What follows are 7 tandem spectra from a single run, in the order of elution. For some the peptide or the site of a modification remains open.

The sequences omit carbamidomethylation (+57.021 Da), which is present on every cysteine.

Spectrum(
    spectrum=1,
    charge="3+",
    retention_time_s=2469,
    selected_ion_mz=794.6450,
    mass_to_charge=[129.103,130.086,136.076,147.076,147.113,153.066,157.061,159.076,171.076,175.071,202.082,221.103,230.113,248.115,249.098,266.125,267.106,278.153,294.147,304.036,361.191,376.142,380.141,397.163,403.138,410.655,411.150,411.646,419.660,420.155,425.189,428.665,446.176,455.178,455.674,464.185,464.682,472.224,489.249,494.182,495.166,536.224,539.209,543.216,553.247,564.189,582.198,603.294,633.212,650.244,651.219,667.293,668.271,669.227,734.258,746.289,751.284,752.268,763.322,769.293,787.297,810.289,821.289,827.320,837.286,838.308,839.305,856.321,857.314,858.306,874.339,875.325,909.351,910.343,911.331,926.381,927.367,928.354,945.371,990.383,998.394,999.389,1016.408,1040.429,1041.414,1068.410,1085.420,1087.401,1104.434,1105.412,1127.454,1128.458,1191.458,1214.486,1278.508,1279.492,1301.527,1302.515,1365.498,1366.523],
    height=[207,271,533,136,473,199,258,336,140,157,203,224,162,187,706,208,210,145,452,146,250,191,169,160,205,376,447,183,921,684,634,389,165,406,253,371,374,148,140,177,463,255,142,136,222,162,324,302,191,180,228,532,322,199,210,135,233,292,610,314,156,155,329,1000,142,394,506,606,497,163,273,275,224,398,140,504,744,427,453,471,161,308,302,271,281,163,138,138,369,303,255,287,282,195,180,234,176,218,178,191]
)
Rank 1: QHMDSSTSAASSSNYCNQMM[Oxidation]K selected as M+1
ID confidence: 70%
Could also be: QHMDSSTSAASSSN[Deamidated]YCNQMM[Oxidation]K, probability 10%
Peak identities for the leading candidate: y6 827.320 | b9-H2O 927.367 | b2-NH3 249.098 | y3 425.189 | y6-CH4SO 763.322 | b8-H2O 856.321 | Y immonium 136.076 | y5 667.293 | y7-CH4SO 926.381 | b8-NH3 857.314 | y1 147.113 | y7 990.383 | b4-NH3 495.166 | b9 945.371 | y2 294.147 | b9-NH3 928.354 | b8-H2O++ 428.665 | b9-NH3++ 464.682 | b9-H2O++ 464.185 | y8 1104.434 | internal SA 159.076 | b5-NH3 582.198 | b7-H2O 769.293 | b10-NH3 999.389 | b10 1016.408 | y5-CH4SO 603.294 | y9-CH4SO isotope 1128.458 | y9 1191.458 | b8 874.339 | y8-CH4SO 1040.429 | y1-NH3 130.086 | internal SS-H2O 157.061 | y9-CH4SO 1127.454 | y4-NH3 536.224 | y3-CH4SO 361.191 | y4 553.247 | b2 266.125 | y1-H2O 129.103 | internal CNQ 403.138 | internal SN 202.082 | b6-NH3 669.227 | y10-CH4SO 1214.486 | b2-H2O 248.115 | b4-H2O 494.182 | y11-CH4SO 1301.527 | b3-NH3 380.141 | internal SAA 230.113 | b10-H2O 998.394 | b3 397.163 | internal SS 175.071 | b7 787.297 | y6-NH3 810.289 | y4-CH4SO 489.249 | y8-NH3 1087.401 | internal SS-CO 147.076 | b11-H2O++ 543.216

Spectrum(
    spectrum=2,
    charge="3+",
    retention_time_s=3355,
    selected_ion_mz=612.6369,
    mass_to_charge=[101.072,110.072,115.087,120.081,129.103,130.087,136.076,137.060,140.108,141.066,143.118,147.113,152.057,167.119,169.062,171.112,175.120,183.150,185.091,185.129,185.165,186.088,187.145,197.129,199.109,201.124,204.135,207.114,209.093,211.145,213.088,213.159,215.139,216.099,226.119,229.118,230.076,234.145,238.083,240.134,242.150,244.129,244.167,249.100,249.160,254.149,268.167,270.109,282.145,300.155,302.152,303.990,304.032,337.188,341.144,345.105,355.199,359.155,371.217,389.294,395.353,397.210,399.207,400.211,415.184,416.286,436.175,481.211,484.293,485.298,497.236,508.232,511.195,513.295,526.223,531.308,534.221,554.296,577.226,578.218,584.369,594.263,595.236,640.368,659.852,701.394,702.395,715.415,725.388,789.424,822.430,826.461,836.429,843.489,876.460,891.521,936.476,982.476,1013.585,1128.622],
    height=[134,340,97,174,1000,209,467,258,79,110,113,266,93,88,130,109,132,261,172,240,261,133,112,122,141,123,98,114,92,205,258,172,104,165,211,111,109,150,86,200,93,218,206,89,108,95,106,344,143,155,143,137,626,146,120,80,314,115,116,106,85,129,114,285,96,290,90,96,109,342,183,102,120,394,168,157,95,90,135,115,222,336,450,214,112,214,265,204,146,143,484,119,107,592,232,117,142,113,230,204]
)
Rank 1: ANDNDIQKNPLSQYSK selected as M+1
ID confidence: 90%
Could also be: none found
Peak identities: y1-H2O 129.103 | y7 822.430 | Y immonium 136.076 | y1 147.113 | y1-NH3 130.087 | y2 234.145 | y6 725.388 | y8 936.476 | y3++ 199.109 | Q immonium 101.072 | b2 186.088 | b2-NH3 169.062 | y3 397.210 | y4-NH3 508.232

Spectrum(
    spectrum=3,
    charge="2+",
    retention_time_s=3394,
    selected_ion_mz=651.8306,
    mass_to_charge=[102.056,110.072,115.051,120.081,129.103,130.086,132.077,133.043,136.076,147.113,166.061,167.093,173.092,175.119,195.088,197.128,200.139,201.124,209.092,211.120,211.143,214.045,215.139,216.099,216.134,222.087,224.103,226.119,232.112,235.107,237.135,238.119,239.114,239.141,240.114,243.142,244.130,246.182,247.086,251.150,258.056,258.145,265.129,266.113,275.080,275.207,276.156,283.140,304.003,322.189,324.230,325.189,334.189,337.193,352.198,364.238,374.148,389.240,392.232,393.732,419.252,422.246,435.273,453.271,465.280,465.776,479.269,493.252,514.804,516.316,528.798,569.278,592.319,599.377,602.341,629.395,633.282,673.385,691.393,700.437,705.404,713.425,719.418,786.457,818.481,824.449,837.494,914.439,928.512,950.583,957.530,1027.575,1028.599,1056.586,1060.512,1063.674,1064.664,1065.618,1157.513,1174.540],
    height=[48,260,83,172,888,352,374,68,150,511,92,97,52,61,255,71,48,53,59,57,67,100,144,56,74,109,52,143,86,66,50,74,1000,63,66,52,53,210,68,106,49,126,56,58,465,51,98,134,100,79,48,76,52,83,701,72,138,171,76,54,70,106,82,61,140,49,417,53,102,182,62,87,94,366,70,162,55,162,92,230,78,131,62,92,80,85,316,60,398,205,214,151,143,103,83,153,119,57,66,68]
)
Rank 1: NCVSQNPLLEK selected as M+1
ID confidence: 99%
Could also be: none found
Peak identities: y1-H2O 129.103 | y1 147.113 | b2 275.080 | y8 928.512 | y5 599.377 | y1-NH3 130.086 | y3 389.240 | y9 1027.575 | b3 374.148 | y6 713.425 | y2-H2O 258.145 | y2 276.156 | y7-NH3 824.449 | internal NPL 325.189 | C(cam) immonium 133.043 | a2 247.086 | internal PLLE 453.271 | b2-NH3 258.056 | internal PLL 324.230 | E immonium 102.056

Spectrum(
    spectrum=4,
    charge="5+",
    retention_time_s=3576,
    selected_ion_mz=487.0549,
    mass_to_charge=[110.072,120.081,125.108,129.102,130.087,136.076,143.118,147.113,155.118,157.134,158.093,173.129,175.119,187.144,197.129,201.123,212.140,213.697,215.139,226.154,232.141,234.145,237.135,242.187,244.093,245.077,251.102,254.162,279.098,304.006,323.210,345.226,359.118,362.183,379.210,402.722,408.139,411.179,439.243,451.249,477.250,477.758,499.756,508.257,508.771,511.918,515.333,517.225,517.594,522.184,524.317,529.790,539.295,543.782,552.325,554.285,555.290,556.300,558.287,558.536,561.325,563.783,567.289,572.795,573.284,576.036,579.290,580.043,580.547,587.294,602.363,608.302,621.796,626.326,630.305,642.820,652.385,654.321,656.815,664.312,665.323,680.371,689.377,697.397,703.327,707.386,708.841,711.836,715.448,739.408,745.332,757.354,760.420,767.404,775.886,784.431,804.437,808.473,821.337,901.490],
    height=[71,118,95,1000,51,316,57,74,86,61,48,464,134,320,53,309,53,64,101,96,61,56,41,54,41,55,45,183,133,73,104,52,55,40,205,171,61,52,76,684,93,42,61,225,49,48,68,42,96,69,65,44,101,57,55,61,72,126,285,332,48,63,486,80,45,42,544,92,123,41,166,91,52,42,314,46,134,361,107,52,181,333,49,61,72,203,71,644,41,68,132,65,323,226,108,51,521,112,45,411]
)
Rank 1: LSPRPSELKYDENPPKAEFGR selected as M+1
ID confidence: 99%
Could also be: none found
Peak identities: y8++ 451.249 | y12++ 711.836 | y5 579.290 | y7 804.437 | internal PRPSE 567.289 | a2 173.129 | y8 901.490 | internal PRPSEL 680.371 | Y immonium 136.076 | y11++ 630.305 | b2 201.123 | b7 767.404 | y4 508.257 | y3 379.210 | y6 707.386 | internal PR 254.162 | y7++ 402.722 | y1 175.119 | internal YD 279.098 | F immonium 120.081 | y13++ 775.886 | internal PPK 323.210 | internal PK 226.154 | y13+++ 517.594 | y10++ 572.795 | y14+++ 555.290 | y12-NH3++ 703.327 | internal YDEN 522.184 | a7 739.408 | y10-H2O++ 563.783 | internal YDE 408.139 | y2 232.141 | y9-NH3++ 499.756 | internal DEN 359.118 | internal DE 245.077 | internal LK 242.187 | y11-NH3++ 621.796 | y6-H2O 689.377 | y1-NH3 158.093 | internal YD-CO 251.102 | internal EN 244.093 | y3-NH3 362.183

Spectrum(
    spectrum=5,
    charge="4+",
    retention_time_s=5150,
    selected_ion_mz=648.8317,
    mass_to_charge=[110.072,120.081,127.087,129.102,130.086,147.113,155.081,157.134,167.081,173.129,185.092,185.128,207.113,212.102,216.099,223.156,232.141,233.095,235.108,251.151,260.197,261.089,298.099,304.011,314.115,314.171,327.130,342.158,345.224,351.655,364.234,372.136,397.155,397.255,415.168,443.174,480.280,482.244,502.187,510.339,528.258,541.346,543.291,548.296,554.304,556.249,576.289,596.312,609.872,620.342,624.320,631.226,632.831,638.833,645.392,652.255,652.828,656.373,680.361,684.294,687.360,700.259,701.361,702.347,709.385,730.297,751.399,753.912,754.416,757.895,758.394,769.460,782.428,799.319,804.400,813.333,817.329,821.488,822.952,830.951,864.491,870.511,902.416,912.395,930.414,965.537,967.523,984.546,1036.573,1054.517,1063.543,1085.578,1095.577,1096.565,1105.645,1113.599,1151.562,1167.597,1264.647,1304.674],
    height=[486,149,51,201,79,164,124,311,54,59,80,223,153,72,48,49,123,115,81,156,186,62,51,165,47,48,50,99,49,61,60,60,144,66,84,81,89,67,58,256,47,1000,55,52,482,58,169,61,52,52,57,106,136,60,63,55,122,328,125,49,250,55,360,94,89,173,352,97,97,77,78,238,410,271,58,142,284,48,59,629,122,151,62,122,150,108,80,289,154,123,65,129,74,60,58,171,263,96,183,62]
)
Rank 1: FGHCEVSLPGGCAIGARPVDLHIK selected as M+2
ID confidence: 99%
Could also be: none found
Peak identities: y16++ 830.951 | H immonium 110.072 | y16+++ 554.304 | y15++ 782.428 | b7 817.329 | b7-H2O 799.319 | y4 510.339 | y1-H2O 129.102 | y2 260.197 | b6 730.297 | y1 147.113 | b8 930.414 | F immonium 120.081 | b8-H2O 912.395 | b5 631.226 | b3 342.158 | y14++ isotope 754.416 | y14++ 753.912 | internal PGGCA 443.174 | y1-NH3 130.086 | internal PGG 212.102 | y3 397.255 | y12++ 645.392 | a8 902.416 | internal LHI 364.234 | internal PGGC 372.136 | b4 502.187 | y10 1105.645 | y11++ 609.872 | y7 821.488

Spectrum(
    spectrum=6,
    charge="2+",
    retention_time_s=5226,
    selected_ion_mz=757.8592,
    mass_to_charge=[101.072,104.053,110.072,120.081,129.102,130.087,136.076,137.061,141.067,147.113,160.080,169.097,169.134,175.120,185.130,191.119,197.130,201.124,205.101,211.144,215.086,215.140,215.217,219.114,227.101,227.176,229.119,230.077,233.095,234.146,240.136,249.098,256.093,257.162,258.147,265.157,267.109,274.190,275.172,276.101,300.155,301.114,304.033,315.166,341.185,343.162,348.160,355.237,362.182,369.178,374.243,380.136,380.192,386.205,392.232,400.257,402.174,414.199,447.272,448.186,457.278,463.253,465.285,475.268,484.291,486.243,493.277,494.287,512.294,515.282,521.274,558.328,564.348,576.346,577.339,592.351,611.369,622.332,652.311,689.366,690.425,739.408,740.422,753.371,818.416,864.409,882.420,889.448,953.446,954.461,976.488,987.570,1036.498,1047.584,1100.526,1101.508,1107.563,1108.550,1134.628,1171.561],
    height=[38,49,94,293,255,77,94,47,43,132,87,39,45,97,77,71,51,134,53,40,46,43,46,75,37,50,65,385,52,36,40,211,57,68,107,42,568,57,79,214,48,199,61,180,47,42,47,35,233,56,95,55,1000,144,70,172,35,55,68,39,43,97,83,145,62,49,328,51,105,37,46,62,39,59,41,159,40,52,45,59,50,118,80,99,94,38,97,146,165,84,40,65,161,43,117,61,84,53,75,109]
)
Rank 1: GGDIAFAEMTM[Oxidation]VQK selected as M+1
ID confidence: 98%
Could also be: none found
Peak identities: b3 230.077 | F immonium 120.081 | y1-H2O 129.102 | a4 315.166 | y8 953.446 | y8-CH4SO 889.448 | a5 386.205 | y1 147.113 | y9 1100.526 | y10 1171.561 | y2-NH3 258.147 | y6 753.371 | y7 882.420 | y3 374.243 | y7-CH4SO 818.416 | y2 275.172 | y1-NH3 130.087 | y2-H2O 257.162 | y5-CH4SO 558.328 | y6-CH4SO 689.366 | b5 414.199 | y5 622.332 | M immonium 104.053 | internal DIA 300.155 | internal TM[Oxidation]V 348.160 | y4 521.274 | y4-CH4SO 457.278 | b4 343.162 | y7-H2O 864.409 | Q immonium 101.072

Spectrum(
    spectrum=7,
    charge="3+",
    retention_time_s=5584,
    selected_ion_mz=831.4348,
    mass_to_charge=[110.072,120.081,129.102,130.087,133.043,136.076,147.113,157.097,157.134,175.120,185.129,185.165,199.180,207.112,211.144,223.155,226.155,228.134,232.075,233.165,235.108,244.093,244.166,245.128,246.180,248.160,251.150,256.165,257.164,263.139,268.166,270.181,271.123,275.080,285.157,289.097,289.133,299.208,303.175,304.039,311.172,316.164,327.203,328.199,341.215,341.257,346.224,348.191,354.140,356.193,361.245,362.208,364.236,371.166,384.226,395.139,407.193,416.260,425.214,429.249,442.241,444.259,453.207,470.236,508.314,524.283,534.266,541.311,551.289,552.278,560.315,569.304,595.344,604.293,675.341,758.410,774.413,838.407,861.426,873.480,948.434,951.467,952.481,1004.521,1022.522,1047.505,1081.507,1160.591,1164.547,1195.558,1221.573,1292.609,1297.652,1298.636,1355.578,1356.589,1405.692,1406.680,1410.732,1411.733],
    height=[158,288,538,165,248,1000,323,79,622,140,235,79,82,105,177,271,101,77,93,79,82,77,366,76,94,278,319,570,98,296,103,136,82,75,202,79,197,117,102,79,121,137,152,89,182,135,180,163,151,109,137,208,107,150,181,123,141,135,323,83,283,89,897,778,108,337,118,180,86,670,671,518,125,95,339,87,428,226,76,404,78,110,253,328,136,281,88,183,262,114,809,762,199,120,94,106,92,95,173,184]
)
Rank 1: ETFNIPKVGVIAGCMVVDGSIQR selected as M+2
ID confidence: 95%
Could also be: none found
Peak identities: y11 1221.573 | y12 1292.609 | y5 560.315 | internal VGV 256.165 | y7 774.413 | y8 873.480 | y6 675.341 | y9 1004.521 | F immonium 120.081 | y10 1164.547 | C(cam) immonium 133.043 | y1 175.120 | internal GVI 270.181 | y3 416.260 | y2 303.175 | y13 1405.692 | internal AGC 289.097

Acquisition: The sample was obtained from Helicobacter cinaedi CCUG 18818 = ATCC BAA-847. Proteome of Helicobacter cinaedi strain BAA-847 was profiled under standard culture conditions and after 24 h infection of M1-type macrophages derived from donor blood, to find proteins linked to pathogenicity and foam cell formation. Sample details: strain: ATCC BAA-847. Cleavage enzyme: trypsin. The data come from Q Exactive HF.